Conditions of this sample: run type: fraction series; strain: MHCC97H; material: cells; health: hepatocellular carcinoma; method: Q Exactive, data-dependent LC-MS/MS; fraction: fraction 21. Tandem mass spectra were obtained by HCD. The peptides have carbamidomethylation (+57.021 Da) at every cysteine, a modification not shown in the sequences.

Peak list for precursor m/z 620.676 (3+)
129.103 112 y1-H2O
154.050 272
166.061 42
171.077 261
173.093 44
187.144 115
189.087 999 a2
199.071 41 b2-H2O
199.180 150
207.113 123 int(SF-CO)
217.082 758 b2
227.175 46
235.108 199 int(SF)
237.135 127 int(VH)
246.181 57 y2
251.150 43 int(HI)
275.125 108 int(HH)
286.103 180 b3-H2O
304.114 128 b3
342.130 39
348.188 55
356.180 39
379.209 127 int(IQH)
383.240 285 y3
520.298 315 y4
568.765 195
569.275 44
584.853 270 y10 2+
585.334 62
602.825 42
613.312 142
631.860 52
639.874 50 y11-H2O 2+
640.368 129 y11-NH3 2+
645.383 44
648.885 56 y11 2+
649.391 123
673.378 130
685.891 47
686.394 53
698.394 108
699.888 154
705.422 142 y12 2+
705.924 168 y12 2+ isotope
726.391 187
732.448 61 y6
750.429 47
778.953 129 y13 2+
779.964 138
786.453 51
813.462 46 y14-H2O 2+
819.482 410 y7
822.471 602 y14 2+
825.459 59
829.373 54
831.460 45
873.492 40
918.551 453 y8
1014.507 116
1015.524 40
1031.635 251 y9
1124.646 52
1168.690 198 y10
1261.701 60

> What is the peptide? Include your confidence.
SESFIQHIVSLVHHVK (confident, 99%)

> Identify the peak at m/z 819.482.
m/z 819.482 is labelled y7, which refers to the last 7 residues (SLVHHVK), charge 1+.

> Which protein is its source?
Bcl-2-associated transcription factor 1 (BCLAF1, Q9NYF8), residues 602 to 617.

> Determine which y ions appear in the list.
y2, y3, y4, y6, y7, y8, y9, y10, y11, y12, y13 and y14.